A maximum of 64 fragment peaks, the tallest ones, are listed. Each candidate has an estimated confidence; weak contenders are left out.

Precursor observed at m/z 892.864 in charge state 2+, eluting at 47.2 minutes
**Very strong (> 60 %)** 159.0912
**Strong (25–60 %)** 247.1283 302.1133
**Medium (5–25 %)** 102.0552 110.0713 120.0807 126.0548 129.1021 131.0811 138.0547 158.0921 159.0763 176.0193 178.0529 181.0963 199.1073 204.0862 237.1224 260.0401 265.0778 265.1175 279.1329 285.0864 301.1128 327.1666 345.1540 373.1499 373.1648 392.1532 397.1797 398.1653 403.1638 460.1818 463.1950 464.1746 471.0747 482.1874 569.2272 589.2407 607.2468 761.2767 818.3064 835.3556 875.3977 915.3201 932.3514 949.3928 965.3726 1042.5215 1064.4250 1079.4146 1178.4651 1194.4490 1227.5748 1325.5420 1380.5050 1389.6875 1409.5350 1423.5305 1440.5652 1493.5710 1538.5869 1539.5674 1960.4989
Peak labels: y2 = 247.1283, y7 = 835.3556, y8 = 949.3928, y9 = 1064.4250, y10 = 1178.4651, y11 = 1325.5420, y12 = 1440.5652, b2 = 159.0763, b3 = 345.1540, b4 = 460.1818, b5 = 607.2468, b12 = 1409.5350, b13 = 1538.5869, y12-NH3 = 1423.5305, b5-H2O = 589.2407, b7-H2O = 818.3064, b8-H2O = 932.3514, b13-NH3²⁺ = 761.2767, a2 = 131.0811, internal-NGE = 301.1128, internal-WD = 302.1133, internal-AWD = 373.1499, imm(E) = 102.0552, imm(F) = 120.0807, imm(W) = 159.0912
Putative IDs:
  SAWDFNDNKC(cam)NGEID: very strong, 99%
Formula: C74H105N21O29S; Monoisotopic mass: 1783.7108 Da; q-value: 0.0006

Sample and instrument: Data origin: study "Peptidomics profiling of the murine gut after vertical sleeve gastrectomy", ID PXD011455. The sample is from Mus musculus. Take into account that no protease digestion was applied to these peptides. Instrument used: Q Exactive.